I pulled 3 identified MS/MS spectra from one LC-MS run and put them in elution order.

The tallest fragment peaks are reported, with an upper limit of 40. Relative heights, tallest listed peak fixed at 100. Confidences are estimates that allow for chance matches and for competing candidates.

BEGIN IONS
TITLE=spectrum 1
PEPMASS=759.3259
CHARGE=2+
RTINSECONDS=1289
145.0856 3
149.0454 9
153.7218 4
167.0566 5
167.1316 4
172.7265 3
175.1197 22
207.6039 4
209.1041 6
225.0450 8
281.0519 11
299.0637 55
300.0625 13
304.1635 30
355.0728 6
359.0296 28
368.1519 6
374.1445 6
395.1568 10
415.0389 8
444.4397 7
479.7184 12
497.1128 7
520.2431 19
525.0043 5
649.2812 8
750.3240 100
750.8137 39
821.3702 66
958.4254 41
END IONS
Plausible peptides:
#1 Q[+0.9840]EATEHATESEER, fairly high, 95%
#2 QEATEHATESEER isolated at M+1, very low, 5%
Backbone bonds with an ion: 7 of 12; Neutral mass: 1516.637 Da
What each peak is (top candidate):
175.1197: y1
304.1635: y2
520.2431: y4
649.2812: y5
750.3240: y6
821.3702: y7
958.4254: y8
479.7184: y8(2+)
750.8137: p-17(2+)
209.1041: int. HA

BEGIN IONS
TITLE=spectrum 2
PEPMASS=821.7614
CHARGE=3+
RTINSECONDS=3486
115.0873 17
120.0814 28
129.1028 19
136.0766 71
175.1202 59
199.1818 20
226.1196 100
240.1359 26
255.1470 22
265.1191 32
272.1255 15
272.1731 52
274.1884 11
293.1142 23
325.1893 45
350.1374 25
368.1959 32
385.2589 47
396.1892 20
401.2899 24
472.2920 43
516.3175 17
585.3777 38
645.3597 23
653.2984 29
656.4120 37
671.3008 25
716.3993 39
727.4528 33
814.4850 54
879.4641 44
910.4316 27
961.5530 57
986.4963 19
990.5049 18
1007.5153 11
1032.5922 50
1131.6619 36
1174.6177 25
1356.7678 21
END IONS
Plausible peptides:
#1 EQGVEGAPAAPVPQVAFSAALSLPR isolated at M+1, fairly high, 85%
Backbone bonds with an ion: 14 of 24; Neutral mass: 2462.262 Da (M+1 peak)
What each peak is:
175.1202: y1
272.1731: y2
385.2589: y3
472.2920: y4
585.3777: y5
656.4120: y6
727.4528: y7
814.4850: y8
961.5530: y9
1032.5922: y10
1131.6619: y11
1356.7678: y13
671.3008: b7
910.4316: b10
255.1470: y2-17
396.1892: b4-18
653.2984: b7-18
226.1196: int. PQ
240.1359: int. APA
325.1893: int. VPQ
120.0814: imm. F

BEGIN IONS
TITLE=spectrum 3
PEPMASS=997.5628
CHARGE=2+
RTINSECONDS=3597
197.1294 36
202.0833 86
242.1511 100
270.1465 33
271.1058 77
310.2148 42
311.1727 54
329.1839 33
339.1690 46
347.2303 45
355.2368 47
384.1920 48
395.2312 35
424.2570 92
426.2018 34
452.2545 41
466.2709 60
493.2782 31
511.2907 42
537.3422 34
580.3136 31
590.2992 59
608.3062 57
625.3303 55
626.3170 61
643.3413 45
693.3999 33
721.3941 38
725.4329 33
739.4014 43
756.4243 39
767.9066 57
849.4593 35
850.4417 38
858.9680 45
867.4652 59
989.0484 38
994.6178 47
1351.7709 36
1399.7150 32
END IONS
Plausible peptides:
#1 NSSLQLLEDRLHQLSLK, fairly high, 90%
Backbone bonds with an ion: 7 of 16; Neutral mass: 1993.111 Da
What each peak is:
347.2303: y3
725.4329: y6
994.6178: y8
1351.7709: y11
202.0833: b2
643.3413: b6
756.4243: b7
767.9066: b13(2+)
271.1058: b3-18
384.1920: b4-18
625.3303: b6-18
626.3170: b6-17
739.4014: b7-17
867.4652: b8-18
858.9680: b15-18(2+)
989.0484: p-17(2+)
242.1511: int. LQ
311.1727: int. SLQ-18
329.1839: int. SLQ
355.2368: int. LQL

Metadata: Sample origin: Homo sapiens. Fragmentation by HCD.